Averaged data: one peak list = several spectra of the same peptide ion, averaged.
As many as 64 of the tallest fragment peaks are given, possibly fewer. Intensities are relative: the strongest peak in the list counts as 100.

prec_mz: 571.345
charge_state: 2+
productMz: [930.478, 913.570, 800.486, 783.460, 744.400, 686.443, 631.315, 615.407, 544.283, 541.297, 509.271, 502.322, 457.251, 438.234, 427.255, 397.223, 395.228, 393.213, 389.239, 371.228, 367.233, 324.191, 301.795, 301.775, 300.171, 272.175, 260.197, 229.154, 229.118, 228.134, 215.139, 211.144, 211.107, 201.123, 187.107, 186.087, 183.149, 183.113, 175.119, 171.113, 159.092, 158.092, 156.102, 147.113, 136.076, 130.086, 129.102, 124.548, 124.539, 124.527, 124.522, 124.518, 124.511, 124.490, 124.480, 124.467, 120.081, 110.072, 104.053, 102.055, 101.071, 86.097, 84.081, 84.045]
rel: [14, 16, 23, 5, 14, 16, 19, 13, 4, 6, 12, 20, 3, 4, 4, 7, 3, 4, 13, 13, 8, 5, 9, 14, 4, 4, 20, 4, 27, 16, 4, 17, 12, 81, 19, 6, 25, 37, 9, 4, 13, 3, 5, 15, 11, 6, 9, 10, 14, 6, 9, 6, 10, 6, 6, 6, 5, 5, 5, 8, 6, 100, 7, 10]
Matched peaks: y1 +K (147.113); y2 +L (260.197); y3 +E (389.239); y4 +I (502.322); y5 +L (615.407); y6 +A (686.443); y7 +N (800.486); y8 +L (913.570); b2 +EV (229.118); y1-H2O (129.102); y1-NH3 (130.086); y3-H2O (371.228); y7-NH3 (783.460); b2-H2O (211.107); b3-H2O (324.191); b4-H2O (438.234); b5-H2O (509.271); a1 (102.055); a2 (201.123); int NA-CO (158.092); int NA (186.087); int LN (228.134); int ALIE (427.255); imm E-H2O (84.045); imm K-NH3 (84.081); imm L/I (86.097)
Candidate: EVLNALIELK (99%)
Molecular formula: C52H92N12O16; Theoretical neutral mass: 1140.6754 Da; Matched intensity: 57%; Bonds covered: 8 of 9

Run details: The sample was taken from Escherichia coli. Method used for fragmentation: HCD.